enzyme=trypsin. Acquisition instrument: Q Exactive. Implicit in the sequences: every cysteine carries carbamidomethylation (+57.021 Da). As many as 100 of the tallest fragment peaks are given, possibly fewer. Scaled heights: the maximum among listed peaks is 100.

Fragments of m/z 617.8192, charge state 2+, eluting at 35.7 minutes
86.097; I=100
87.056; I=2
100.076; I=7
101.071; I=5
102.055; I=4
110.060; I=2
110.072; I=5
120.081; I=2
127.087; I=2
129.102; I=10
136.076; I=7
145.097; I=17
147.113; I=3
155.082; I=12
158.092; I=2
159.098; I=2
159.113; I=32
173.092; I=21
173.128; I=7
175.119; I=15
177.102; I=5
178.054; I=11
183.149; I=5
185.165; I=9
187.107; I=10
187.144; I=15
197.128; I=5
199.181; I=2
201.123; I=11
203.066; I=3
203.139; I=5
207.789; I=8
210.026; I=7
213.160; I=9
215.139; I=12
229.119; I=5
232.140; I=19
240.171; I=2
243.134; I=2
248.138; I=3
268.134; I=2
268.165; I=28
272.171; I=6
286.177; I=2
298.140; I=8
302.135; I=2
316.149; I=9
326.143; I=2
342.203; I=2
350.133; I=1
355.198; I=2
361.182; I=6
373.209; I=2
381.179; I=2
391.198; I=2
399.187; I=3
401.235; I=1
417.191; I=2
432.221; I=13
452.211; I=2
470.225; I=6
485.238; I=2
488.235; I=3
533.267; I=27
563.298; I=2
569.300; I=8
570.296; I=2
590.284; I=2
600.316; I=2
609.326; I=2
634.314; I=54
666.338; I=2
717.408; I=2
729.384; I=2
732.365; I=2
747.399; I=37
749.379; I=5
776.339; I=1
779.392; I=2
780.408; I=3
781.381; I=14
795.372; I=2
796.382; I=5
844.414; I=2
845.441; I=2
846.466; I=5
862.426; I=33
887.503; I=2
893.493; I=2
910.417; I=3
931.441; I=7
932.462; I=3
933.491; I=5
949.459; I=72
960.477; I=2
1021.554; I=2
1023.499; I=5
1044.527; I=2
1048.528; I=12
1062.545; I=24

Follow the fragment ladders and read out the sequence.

A neutral mass of 1233.624 Da follows from the precursor at m/z 617.8192 with charge 2+.

y series, read from the C-terminus, starting from water plus a proton (19.018):
y1 175.119: +156.101 = R
y2 232.140: +57.021 = G
y3 361.182: +129.042 = E
y4 432.221: +71.039 = A
y5 533.267: +101.046 = T
y6 634.314: +101.047 = T
y7 747.399: +113.085 = L/I
y8 862.426: +115.027 = D
y9 949.459: +87.033 = S
y10 1062.545: +113.086 = L/I
Final y -> MH+: 172.09 = a gap that may be A + T (this step gives no order)

Series: b; read from: N-terminus; start: a proton (1.007):
b2 173.092: +172.085 = a gap that may be A + T (this step gives no order)
b3 286.177: +113.085 = L/I
b4 373.209: +87.032 = S
b5 488.235: +115.026 = D

Reading, N- to C-terminus: <gap 172.085>LSDLTTAEGR (unresolved stretches are given as masses). Leu and Ile weigh the same, so both are written L.

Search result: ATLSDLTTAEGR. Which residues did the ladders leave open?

172.085 = AT (calculated 172.085)
Whole peptide: calculated 1233.620 Da, measured 1233.624.

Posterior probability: 0.99
Marked peaks: 175.119 = y1 | 232.140 = y2 | 361.182 = y3 | 432.221 = y4 | 533.267 = y5 | 634.314 = y6 | 747.399 = y7 | 862.426 = y8 | 949.459 = y9 | 1062.545 = y10 | 173.092 = b2 | 286.177 = b3 | 373.209 = b4 | 488.235 = b5 | 158.092 = y1-NH3 | 729.384 = y7-H2O | 844.414 = y8-H2O | 931.441 = y9-H2O | 1044.527 = y10-H2O | 155.082 = b2-H2O | 268.165 = b3-H2O | 355.198 = b4-H2O | 470.225 = b5-H2O | 145.097 = a2 | 173.128 = LS-CO internal | 187.144 = TL-CO internal | 197.128 = TL-H2O internal | 201.123 = LS internal | 203.066 = SD internal | 215.139 = TL internal | 229.119 = DL internal | 298.140 = LSD-H2O internal | 302.135 = TAE internal | 316.149 = LSD internal | 86.097 = immonium L/I | 102.055 = immonium E